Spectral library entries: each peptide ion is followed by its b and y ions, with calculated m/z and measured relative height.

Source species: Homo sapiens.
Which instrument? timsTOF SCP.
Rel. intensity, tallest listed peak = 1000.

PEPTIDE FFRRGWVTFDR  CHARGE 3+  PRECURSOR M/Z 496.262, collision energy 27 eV
[290.1459, 118] [y(2)], [295.1441, 237] [b(2)], [304.1768, 178] [b(4)++], [437.2143, 1000] [y(3)], [475.2614, 194] [b(7)++], [518.7698, 89] [y(8)++], [525.7852, 257] [b(8)++], [538.2620, 523] [y(4)], [599.3195, 270] [b(9)++], [607.3463, 197] [b(4)]
[637.3304, 132] [y(5)], [656.8329, 161] [b(10)++], [670.3546, 217] [y(10)++], [823.4097, 339] [y(6)], [880.4312, 30] [y(7)]

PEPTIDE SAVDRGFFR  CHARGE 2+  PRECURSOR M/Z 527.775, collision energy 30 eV
[258.1448, 634] [b(3)], [322.1874, 330] [y(2)], [373.1718, 866] [b(4)], [469.2558, 706] [y(3)], [526.2772, 902] [y(4)], [529.2729, 1000] [b(5)], [586.2944, 259] [b(6)], [682.3784, 223] [y(5)], [733.3628, 295] [b(7)], [797.4053, 581] [y(6)]
[880.4312, 821] [b(8)]

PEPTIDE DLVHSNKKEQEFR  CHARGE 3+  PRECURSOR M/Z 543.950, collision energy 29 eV
[229.1183, 432] [b(2)], [322.1874, 264] [y(2)], [418.7167, 528] [y(6)++], [451.2299, 936] [y(3)], [465.2456, 688] [b(4)], [482.7642, 80] [y(7)++], [539.7856, 576] [y(8)++], [552.2776, 224] [b(5)], [579.2885, 632] [y(4)], [583.3016, 1000] [y(9)++]
[651.8311, 608] [y(10)++], [654.8307, 544] [b(11)++], [666.3206, 408] [b(6)], [701.3653, 736] [y(11)++], [708.3311, 704] [y(5)], [836.4261, 456] [y(6)]

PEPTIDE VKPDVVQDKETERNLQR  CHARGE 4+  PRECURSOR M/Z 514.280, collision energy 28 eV
[416.2616, 592] [y(3)], [458.7516, 712] [y(7)++], [523.2729, 504] [y(8)++], [530.3045, 384] [y(4)], [587.3204, 448] [y(9)++], [644.8339, 1000] [y(10)++], [708.8632, 632] [y(11)++], [758.3973, 192] [y(12)++], [807.9315, 328] [y(13)++], [865.4450, 488] [y(14)++]

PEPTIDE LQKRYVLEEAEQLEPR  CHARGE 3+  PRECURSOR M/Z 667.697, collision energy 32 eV
[272.1717, 309] [y(2)], [394.7425, 316] [b(6)++], [401.2143, 500] [y(3)], [421.7220, 513] [y(7)++], [451.2845, 474] [b(7)++], [486.2433, 454] [y(8)++], [514.2984, 158] [y(4)], [515.8058, 625] [b(8)++], [580.3271, 329] [b(9)++], [615.8457, 1000] [b(10)++]
[642.3569, 276] [y(5)], [680.3670, 197] [b(11)++], [738.3724, 401] [y(12)++], [744.3963, 415] [b(12)++], [771.3995, 362] [y(6)], [842.4366, 493] [y(7)], [944.4998, 191] [y(15)++], [971.4792, 243] [y(8)], [1100.5219, 283] [y(9)]

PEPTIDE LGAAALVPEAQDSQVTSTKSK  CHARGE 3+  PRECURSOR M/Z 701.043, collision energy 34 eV
[242.1499, 1000] [b(3)], [313.1870, 504] [b(4)], [362.2398, 752] [y(3)], [384.2242, 402] [b(5)], [463.2875, 436] [y(4)], [483.2667, 359] [y(9)++], [497.3082, 402] [b(6)], [550.3195, 479] [y(5)], [596.3766, 453] [b(7)], [604.8095, 479] [y(11)++]
[640.3281, 162] [y(12)++], [651.3672, 487] [y(6)], [704.8494, 590] [y(13)++], [750.4356, 350] [y(7)], [753.3757, 496] [y(14)++], [802.9099, 94] [y(15)++], [822.4720, 402] [b(9)], [859.4520, 539] [y(16)++], [878.4942, 359] [y(8)], [894.9705, 829] [y(17)++]
[965.5262, 692] [y(9)], [994.5184, 504] [y(20)++], [1080.5531, 77] [y(10)]

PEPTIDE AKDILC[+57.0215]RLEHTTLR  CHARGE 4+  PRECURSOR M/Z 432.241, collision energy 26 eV
[271.1708, 353] [b(5)++], [288.2030, 353] [y(2)], [389.2507, 413] [y(3)], [435.2456, 327] [y(7)++], [490.2984, 1000] [y(4)], [541.3344, 260] [b(5)], [593.3115, 940] [y(9)++], [627.3573, 60] [y(5)], [649.8535, 440] [y(10)++], [706.3956, 413] [y(11)++]
[756.3999, 773] [y(6)]

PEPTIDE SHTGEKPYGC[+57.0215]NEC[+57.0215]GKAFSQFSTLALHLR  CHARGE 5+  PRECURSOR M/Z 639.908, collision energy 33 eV
[213.1346, 604] [y(3)++], [225.0982, 448] [b(2)], [269.6766, 474] [y(4)++], [288.2030, 480] [y(2)], [305.1952, 468] [y(5)++], [326.1459, 396] [b(3)], [361.7372, 520] [y(6)++], [383.1674, 149] [b(4)], [412.2611, 487] [y(7)++], [425.2619, 760] [y(3)]
[512.2100, 364] [b(5)], [538.3460, 520] [y(4)], [559.2402, 305] [b(10)++], [609.3831, 1000] [y(5)], [616.2617, 143] [b(11)++], [636.8566, 565] [y(11)++], [640.3049, 422] [b(6)], [680.7830, 279] [b(12)++], [722.4672, 857] [y(6)], [789.3090, 247] [b(14)++]
[823.5148, 480] [y(7)], [838.4676, 156] [y(15)++], [853.3565, 559] [b(15)++], [900.4210, 175] [b(8)], [910.5469, 201] [y(8)], [957.4424, 370] [b(9)], [1057.6152, 201] [y(9)], [1278.6097, 195] [y(22)++]